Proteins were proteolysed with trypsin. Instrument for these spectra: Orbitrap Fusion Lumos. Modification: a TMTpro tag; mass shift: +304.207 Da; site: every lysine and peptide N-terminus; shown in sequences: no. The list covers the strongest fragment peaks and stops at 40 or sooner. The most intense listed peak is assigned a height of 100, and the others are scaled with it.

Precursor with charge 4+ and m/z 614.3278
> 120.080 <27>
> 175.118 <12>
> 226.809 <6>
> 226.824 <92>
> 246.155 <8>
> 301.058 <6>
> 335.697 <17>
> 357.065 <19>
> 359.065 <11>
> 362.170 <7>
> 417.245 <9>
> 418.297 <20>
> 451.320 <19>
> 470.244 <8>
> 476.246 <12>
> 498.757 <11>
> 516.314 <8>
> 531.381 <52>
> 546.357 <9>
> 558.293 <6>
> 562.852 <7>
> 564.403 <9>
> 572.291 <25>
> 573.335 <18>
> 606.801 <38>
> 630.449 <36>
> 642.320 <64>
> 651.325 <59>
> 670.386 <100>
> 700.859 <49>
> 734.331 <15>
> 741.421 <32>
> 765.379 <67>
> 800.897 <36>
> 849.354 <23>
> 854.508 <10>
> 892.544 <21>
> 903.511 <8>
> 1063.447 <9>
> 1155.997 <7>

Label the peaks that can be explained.
y1: 175.118
y3: 417.245
y4: 516.314
y5: 573.335
y6: 670.386
y6^2: 335.697
y7: 741.421
y8: 854.508
b6^2: 470.244
b7^2: 498.757
b8^2: 572.291
b10^2: 651.325
b11^2: 700.859
b12^2: 765.379
b13^2: 800.897
b9-H2O^2: 606.801
b10-H2O^2: 642.320
F immonium: 120.080

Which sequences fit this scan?
GPVEHDGFSAVEAIAPGVIER - probable

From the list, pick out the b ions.
b6, b7, b8, b10, b11, b12 and b13.